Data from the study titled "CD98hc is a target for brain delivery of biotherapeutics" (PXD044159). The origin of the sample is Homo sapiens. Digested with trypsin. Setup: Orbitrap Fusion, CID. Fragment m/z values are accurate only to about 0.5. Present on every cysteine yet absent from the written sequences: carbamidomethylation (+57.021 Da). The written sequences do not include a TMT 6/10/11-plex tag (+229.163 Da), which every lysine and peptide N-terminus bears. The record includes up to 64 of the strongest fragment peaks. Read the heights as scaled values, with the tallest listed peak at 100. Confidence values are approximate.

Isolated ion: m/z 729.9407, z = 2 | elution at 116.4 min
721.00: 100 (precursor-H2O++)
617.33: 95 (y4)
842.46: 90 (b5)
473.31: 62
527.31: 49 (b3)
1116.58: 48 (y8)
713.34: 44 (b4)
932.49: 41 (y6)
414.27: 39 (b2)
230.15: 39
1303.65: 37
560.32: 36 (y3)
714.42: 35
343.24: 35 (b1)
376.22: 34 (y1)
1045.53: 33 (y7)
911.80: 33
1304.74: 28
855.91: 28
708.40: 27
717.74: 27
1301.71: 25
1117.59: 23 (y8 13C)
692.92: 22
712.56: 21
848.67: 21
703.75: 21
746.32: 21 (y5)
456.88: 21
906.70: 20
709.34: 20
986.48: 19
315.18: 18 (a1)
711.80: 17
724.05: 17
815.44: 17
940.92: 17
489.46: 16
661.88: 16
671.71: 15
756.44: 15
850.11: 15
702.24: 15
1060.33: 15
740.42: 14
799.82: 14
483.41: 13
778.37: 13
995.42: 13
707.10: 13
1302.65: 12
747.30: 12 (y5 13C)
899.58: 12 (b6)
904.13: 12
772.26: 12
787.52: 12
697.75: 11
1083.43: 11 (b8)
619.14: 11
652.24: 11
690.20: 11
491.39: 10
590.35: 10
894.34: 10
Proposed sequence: LALWEGPSK
Assignment confidence: almost certain
Mods: only the fixed ones; Formula: C63[13C]8H113N13[15N]2O17; Theoretical neutral mass: 1457.8648 Da; Backbone bonds with an ion: 7 of 8; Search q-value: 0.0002; Protein match: FERM, ARHGEF and pleckstrin domain-containing protein 2 (FARP2, O94887); Protein positions: 601-609; Order not shown by the fragments: P7-S8